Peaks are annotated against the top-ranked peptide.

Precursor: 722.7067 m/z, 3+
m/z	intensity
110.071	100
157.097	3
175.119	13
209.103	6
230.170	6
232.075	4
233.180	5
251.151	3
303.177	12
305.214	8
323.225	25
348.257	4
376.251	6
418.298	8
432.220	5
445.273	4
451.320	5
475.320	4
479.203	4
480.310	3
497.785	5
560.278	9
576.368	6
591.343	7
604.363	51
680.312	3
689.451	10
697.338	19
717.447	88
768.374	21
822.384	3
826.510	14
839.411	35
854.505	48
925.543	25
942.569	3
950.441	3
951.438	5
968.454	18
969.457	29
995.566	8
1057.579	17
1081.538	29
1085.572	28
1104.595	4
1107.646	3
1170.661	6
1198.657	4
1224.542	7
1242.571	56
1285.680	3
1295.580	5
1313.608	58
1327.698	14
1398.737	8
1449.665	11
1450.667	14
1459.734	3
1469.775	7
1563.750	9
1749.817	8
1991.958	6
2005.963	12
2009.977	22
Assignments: 175.119 (y1) | 303.177 (y2) | 432.220 (y3) | 560.278 (y4) | 697.338 (y5) | 768.374 (y6) | 839.411 (y7) | 968.454 (y8) | 1081.538 (y9) | 1449.665 (y12) | 418.298 (b1) | 475.320 (b2) | 604.363 (b3) | 717.447 (b4) | 854.505 (b5) | 925.543 (b6) | 1085.572 (b7) | 1198.657 (b8) | 1327.698 (b9) | 1398.737 (b10) | 1469.775 (b11) | 680.312 (y5-NH3) | 822.384 (y7-NH3) | 950.441 (y8-H2O) | 1224.542 (y10-NH3) | 1295.580 (y11-NH3) | 576.368 (a3) | 689.451 (a4) | 826.510 (a5) | 1057.579 (a7) | 1170.661 (a8) | 209.103 (internal HA) | 232.075 (internal AC[Carbamidomethyl]) | 251.151 (internal LH) | 110.071 (H immonium) | 305.214 (tag ion) | 1450.667 (y12 iso1)
Rank 1: [TMTpro]-IGELHAC[Carbamidomethyl]IEAAHQEQR
P(correct): 99%
Chemical formula: C85[13C]7H149N27[15N]2O29S
Monoisotopic mass: 2165.0972 Da
Bond coverage: 15 of 15
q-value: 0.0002
Taxon: Rattus norvegicus
Measured neutral mass: 2165.098 Da
Order taken from the database: none

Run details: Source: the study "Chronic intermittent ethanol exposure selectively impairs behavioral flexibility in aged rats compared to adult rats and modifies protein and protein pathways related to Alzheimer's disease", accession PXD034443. The sample was sourced from Rattus norvegicus. Sample details: material: hippocampus; time: aged (70 weeks old at start); tmt mix: ethanol gavage and water gavage rats; fraction: 21. Digestion protease: trypsin. For these measurements the instrument was Q Exactive HF.